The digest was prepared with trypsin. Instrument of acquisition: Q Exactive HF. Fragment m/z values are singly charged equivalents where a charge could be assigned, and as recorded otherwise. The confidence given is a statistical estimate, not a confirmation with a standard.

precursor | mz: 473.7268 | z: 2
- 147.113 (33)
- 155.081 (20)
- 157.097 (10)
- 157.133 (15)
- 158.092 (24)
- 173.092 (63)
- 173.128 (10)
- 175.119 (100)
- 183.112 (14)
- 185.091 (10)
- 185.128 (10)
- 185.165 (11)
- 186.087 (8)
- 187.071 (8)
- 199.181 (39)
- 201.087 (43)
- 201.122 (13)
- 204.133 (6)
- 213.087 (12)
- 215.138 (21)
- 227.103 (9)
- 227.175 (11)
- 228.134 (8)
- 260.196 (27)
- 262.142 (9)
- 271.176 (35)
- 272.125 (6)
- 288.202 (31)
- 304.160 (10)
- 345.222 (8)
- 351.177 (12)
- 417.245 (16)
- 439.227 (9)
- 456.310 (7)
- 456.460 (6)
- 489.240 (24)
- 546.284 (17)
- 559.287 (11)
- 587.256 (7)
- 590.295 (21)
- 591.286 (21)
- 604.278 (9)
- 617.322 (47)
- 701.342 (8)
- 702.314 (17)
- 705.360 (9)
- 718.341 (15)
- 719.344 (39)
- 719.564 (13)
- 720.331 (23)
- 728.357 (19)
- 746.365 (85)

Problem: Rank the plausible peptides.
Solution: AEEAEELR
Confidence: near certain, 99%
Next best: none in contention

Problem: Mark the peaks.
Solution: 175.119 [y_1] | 746.365 [y_6] | 173.092 [a_2] | 617.322 [y_5] | 201.087 [b_2] | 271.176 [y_2-NH3] | 288.202 [y_2] | 158.092 [y_1-NH3] | 728.357 [y_6-H2O] | 546.284 [y_4] | 417.245 [y_3]

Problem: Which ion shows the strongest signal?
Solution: Identity of m/z 175.119: y_1 - the last residue (R), charge 1+.

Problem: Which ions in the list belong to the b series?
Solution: b2.